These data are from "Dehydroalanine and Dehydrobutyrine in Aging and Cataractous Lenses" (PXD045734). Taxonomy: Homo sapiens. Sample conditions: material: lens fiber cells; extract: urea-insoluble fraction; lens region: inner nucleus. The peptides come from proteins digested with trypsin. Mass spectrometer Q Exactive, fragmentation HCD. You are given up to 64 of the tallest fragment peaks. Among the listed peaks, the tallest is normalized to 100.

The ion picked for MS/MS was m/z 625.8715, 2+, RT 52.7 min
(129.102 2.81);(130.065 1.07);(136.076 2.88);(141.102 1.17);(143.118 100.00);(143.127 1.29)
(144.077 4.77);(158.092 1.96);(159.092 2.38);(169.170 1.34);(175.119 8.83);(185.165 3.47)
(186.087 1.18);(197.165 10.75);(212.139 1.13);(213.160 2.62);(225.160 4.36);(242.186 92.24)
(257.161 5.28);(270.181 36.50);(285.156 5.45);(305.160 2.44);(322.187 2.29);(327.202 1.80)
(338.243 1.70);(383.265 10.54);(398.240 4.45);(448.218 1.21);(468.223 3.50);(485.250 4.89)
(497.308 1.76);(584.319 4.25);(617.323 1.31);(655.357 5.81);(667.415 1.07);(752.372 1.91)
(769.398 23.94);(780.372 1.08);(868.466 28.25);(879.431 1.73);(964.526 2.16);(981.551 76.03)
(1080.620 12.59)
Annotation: 175.119: y1 +R, 322.187: y2 +F, 485.250: y3 +Y, 584.319: y4 +V, 655.357: y5 +A, 769.398: y6 +N, 868.466: y7 +V, 981.551: y8 +L, 1080.620: y9 +V, 270.181: b2 +(cam)-LV, 383.265: b3 +L, 667.415: b6 +VNA, 158.092: y1-NH3, 305.160: y2-NH3, 468.223: y3-NH3, 752.372: y6-NH3, 964.526: y8-NH3, 143.118: a1, 242.186: a2, 185.165: int. VL-CO, 186.087: int. NA, 213.160: int. VL, 285.156: int. VNA, 327.202: int. LVN, 398.240: int. LVNA, 448.218: int. NAVY, 136.076: imm. Y
Putative peptide: (cam)-LVLVNAVYFR
ID confidence: 85%
Runners-up: none
Molecular formula: C60H95N15O14
Calculated monoisotopic mass: 1249.7183 Da
Matched intensity: 91%
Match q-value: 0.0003
Source protein: Serpin B6 (SERPINB6, P35237)
Precursor neutral mass: 1249.728 Da
Residues whose order the peaks leave open: none